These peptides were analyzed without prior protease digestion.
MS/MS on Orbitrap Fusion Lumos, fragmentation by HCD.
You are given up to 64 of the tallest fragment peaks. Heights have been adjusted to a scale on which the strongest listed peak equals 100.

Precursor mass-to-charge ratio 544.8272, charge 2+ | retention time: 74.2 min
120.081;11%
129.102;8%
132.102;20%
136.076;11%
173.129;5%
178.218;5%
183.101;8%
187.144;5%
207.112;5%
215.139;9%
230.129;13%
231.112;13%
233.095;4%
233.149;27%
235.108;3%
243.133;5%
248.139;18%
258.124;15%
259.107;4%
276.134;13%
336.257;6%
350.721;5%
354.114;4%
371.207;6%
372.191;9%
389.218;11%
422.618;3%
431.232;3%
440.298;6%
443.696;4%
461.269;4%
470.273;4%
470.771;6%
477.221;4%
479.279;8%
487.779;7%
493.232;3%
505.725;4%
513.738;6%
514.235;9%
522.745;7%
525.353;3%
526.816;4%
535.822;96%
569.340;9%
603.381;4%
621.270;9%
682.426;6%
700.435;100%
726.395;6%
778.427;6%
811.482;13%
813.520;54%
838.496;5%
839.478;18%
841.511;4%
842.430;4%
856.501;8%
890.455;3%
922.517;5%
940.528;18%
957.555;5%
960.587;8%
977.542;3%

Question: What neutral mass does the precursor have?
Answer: Mass (neutral) 1087.640 Da, computed as (m/z − 1.00728) × 2.

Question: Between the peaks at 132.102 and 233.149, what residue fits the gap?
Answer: The match is threonine (T): gap 101.047, residue mass 101.048.

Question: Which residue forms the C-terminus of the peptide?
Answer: That is leucine or isoleucine (L/I).

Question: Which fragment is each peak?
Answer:
700.435 y6
535.822 precursor-H2O 2+
813.520 y7
233.149 y2
132.102 y1
839.478 b7-NH3
248.139 a2
940.528 b8-NH3
258.124 b2-H2O
276.134 b2
120.081 immonium F
389.218 b3
569.340 internal-PRTIT
215.139 y2-H2O
372.191 b3-NH3
479.279 b8 2+
856.501 b7
960.587 y8
726.395 b6-NH3
470.771 b8-NH3 2+
682.426 y6-H2O
371.207 b3-H2O
350.721 y6 2+
838.496 b7-H2O
957.555 b8
470.273 b8-H2O 2+
259.107 b2-NH3
603.381 y5

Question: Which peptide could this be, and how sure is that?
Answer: QFLPRTITL (very high, 99%)

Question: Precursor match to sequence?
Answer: The expected m/z is 544.8268, making the error +0.8 ppm.

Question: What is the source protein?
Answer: PDZ domain-containing protein 11 (PDZD11, Q5EBL8), residues 42 to 50.